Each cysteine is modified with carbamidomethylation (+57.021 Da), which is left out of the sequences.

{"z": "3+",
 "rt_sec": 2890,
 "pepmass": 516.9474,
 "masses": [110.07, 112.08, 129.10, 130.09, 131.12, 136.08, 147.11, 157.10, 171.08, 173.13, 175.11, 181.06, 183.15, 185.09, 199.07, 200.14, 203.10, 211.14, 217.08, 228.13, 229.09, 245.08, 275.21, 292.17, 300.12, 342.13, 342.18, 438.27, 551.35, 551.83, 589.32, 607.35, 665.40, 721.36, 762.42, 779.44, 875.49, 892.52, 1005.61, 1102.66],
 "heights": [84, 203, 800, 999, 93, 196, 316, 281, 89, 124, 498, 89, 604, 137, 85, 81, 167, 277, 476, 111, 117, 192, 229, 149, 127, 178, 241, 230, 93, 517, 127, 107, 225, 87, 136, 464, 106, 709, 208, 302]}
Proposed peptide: TTDEPILNNLYKK, probability 0.99
Formula: C69H113N17O23 | Monoisotopic mass: 1547.8195 Da | Error: +0.5 ppm | Intensity explained: 89% | From protein: Methionine import ATP-binding protein MetN (metN, Q93DA2) | Position in protein: 287-299 | Observed mass: 1547.820 Da | Residues the ladder does not order: D3-E4
Fragment annotation: {"129.10": "y(1)-H2O", "130.09": "y(1)-NH3", "136.08": "imm. Y", "147.11": "y(1)", "175.11": "a(2)", "183.15": "int(PI-CO)", "185.09": "b(2)-H2O", "199.07": "int(TD-H2O)", "200.14": "int(LN-CO)", "203.10": "b(2)", "211.14": "int(PI)", "217.08": "int(TD)", "228.13": "int(LN)", "229.09": "int(NN)", "245.08": "int(DE)", "275.21": "y(2)", "292.17": "int(YK)", "300.12": "b(3)-H2O", "342.13": "int(DEP)", "342.18": "int(LNN)", "438.27": "y(3)", "551.35": "y(4)", "551.83": "y(9)(2+)", "607.35": "y(10)-H2O(2+)", "665.40": "y(5)", "762.42": "y(6)-NH3", "779.44": "y(6)", "875.49": "y(7)-NH3", "892.52": "y(7)", "1005.61": "y(8)", "1102.66": "y(9)"}

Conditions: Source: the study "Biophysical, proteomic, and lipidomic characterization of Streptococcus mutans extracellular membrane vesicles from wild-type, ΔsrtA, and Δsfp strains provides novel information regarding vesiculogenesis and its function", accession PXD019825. The specimen is from Streptococcus mutans serotype C. Recorded for this sample: material: cytoplasmic membrane; medium: Terleckyj defined medium; genotype: srtA deletion. The peptides result from digestion with trypsin. MS used: Q Exactive HF.